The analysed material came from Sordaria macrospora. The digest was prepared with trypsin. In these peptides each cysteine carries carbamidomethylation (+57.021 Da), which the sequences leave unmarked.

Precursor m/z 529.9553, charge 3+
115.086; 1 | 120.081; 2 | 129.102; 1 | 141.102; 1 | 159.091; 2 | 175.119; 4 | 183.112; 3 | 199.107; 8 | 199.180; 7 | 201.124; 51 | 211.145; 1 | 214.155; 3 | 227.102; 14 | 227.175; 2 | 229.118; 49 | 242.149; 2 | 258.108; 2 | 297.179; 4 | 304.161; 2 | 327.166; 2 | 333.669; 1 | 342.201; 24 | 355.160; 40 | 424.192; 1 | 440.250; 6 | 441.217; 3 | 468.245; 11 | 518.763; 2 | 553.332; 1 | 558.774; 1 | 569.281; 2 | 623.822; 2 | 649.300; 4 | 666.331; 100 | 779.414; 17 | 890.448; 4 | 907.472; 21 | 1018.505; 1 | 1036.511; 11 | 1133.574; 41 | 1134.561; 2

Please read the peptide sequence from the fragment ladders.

Precursor m/z = 529.9553, charge = 3+, neutral mass = 1586.844 Da.

Here is the y series, read from the C-terminus and starting from water plus a proton (19.018):
y1 175.119: +156.101 = R
y2 304.161: +129.042 = E
y3 441.217: +137.056 = H
y4 569.281: +128.064 = Q
y5 666.331: +97.050 = P
y6 779.414: +113.083 = L/I
y7 907.472: +128.058 = Q
y8 1036.511: +129.039 = E
y9 1133.574: +97.063 = P
The last y ion falls 454.28 short of MH+, which corresponds to an open gap

The b ions, taken from the N-terminus, build up from a proton (1.007):
b2 229.118: +228.111 = a gap (could be D + L/I, or E + V, or M + P, in either order)
b3 342.201: +113.083 = L/I

Given the precursor mass, the b ion at 342.201 and the y ion at 1133.574 break bonds that are 113.08 apart: L/I

Result: [228.111]LLPEQLPQHER, incomplete where a mass is shown. I and L are not distinguished.

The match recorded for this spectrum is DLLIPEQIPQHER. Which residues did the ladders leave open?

228.111: DL, 228.111 by calculation
Whole peptide: calculated 1586.842 Da, measured 1586.844.

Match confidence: 99%
Fragment assignments:
666.331 → y5
201.124 → a2
229.118 → b2
1133.574 → y9
355.160 → int(PEQ)
342.201 → b3
907.472 → y7
779.414 → y6
227.102 → int(PE)
468.245 → int(IPEQ)
1036.511 → y8
199.107 → int(PE-CO)
199.180 → int(LL-CO)
175.119 → y1
649.300 → y5-NH3
890.448 → y7-NH3
441.217 → y3
214.155 → int(QI-CO)
623.822 → y10^2+
258.108 → int(EQ)
304.161 → y2
569.281 → y4
227.175 → int(LL)
242.149 → int(QI)
518.763 → y8^2+
333.669 → y5^2+
424.192 → y3-NH3
558.774 → y9-NH3^2+
211.145 → int(IP)
1018.505 → y8-H2O